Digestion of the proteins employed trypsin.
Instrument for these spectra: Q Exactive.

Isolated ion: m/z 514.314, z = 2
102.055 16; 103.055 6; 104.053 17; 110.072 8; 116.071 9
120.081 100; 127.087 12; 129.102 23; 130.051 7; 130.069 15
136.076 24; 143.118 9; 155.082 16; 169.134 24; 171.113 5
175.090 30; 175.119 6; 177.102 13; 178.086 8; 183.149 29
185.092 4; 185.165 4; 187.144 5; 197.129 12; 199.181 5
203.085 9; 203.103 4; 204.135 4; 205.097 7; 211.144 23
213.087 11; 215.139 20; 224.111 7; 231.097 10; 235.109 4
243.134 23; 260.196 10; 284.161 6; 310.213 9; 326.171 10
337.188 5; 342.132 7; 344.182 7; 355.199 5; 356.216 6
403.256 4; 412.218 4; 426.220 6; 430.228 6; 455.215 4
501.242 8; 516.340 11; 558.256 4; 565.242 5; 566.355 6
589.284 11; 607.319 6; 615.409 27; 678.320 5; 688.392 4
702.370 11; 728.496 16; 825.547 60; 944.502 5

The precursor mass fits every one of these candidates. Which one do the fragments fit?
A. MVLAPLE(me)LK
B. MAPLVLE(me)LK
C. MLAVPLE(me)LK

B, peptide MAPLVLE(me)LK. b and y ions with a match: 3 for A, 7 for B and 3 for C.

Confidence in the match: 90%
What each peak is:
ion	m/z
y(7)	825.547
a(2)	175.090
y(5)	615.409
y(1)-H2O	129.102
M immonium	104.053
y(6)	728.496
y(4)	516.340
y(2)	260.196
int(PLV)	310.213
b(2)	203.085
int(PLVLE(me))	566.355
int(VLE(me))	356.216
y(3)	403.256